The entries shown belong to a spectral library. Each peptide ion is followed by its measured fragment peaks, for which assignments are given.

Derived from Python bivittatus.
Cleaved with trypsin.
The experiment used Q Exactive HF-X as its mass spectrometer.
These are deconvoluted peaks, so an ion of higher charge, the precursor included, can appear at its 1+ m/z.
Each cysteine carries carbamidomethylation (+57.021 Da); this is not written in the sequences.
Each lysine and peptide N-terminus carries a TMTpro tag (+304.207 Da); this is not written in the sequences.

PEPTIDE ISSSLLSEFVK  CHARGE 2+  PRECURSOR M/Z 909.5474
110.072  10.61
120.081  11.05 Imm-F
136.076  4.73
175.119  8.01
230.171  19.54
232.177  4.30
233.180  8.32
288.203  5.74
305.215  20.14 intact tag
323.225  13.10
388.288  6.38
390.304  11.54 a(1)
418.299  30.10 b(1)
451.320  57.71 y(1)
505.331  7.98 b(2)
522.357  9.25
550.389  9.01 y(2)
580.363  5.31
592.363  4.62 b(3)
593.396  8.11
679.394  7.24 b(4)
697.458  13.72 y(3)
774.471  6.34 b(5)-H2O
792.479  16.42 b(5)
826.499  4.99 y(4)
905.565  17.66 b(6)
913.532  19.54 y(5)
992.595  7.36 b(7)
1026.618  10.76 y(6)
1103.625  4.76 b(8)-H2O
1121.640  12.82 b(8)
1268.707  13.94 b(9)
1367.780  9.53 b(10)
1400.796  13.32 y(10)
1643.955  5.06
1656.952  32.32
1661.966  48.93
1800.081  5.44
1817.962  10.38
1818.088  100.00 p
Confidence in the match: high, 99%

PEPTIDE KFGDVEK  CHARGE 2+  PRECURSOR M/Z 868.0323
179.169  1.21
230.170  6.68
232.177  1.48
233.180  4.44
305.214  4.06 intact tag
388.288  2.31
451.319  6.65 y(1)
580.362  2.85 y(2)
679.430  7.94 y(3)
709.521  1.49 a(1)
737.516  10.30 b(1)
794.457  1.12 y(4)
851.479  3.41 y(5)
884.584  3.60 b(2)
896.496  1.07
901.515  1.06
941.606  1.10 b(3)
998.546  7.34 y(6)
1056.632  14.44 b(4)
1123.604  1.88
1128.621  1.50
1155.700  2.98 b(5)
1270.712  1.35
1275.729  1.36
1284.743  5.87 b(6)
1302.755  2.11
1341.746  1.62
1349.771  1.70
1414.782  1.35
1424.821  1.45
1430.849  3.64
1502.883  3.05
1505.893  3.99
1556.897  3.07
1560.913  3.94
1573.918  37.92
1577.931  47.46
1602.917  2.99
1717.043  1.98
1735.055  100.00 p
Confidence in the match: high, 99%

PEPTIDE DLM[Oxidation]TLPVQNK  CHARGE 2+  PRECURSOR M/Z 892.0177
230.170  12.26
233.180  7.33
305.215  10.83 intact tag
388.288  6.58
420.242  32.74 b(1)
451.320  18.79 y(1)
505.331  5.61 a(2)
533.326  13.45 b(2)
565.363  19.80 y(2)
616.363  9.47 b(3)-CH4SO
676.391  9.59 y(3)-NH3
680.362  9.03 b(3)
693.421  20.70 y(3)
717.410  14.60 b(4)-CH4SO
729.406  4.62
763.398  4.89 b(4)-H2O
776.455  4.66
781.409  15.42 b(4)
802.501  7.31
812.484  10.30
830.495  29.22 b(5)-CH4SO
866.498  7.80 a(5)
872.516  7.95 y(5)-NH3
876.483  8.04 b(5)-H2O
889.543  93.85 y(5)
894.493  25.17 b(5)
1002.627  15.71 y(6)
1026.617  7.34 b(7)-CH4SO
1090.613  5.37 b(7)
1103.675  7.20 y(7)
1186.713  6.43 y(8)-CH4SO
1299.795  5.54 y(9)-CH4SO
1543.880  4.91
1557.893  38.50
1561.906  32.18
1606.875  7.34
1622.895  17.14
1625.905  14.67
1701.010  9.91
1719.030  100.00
Confidence in the match: high, 99%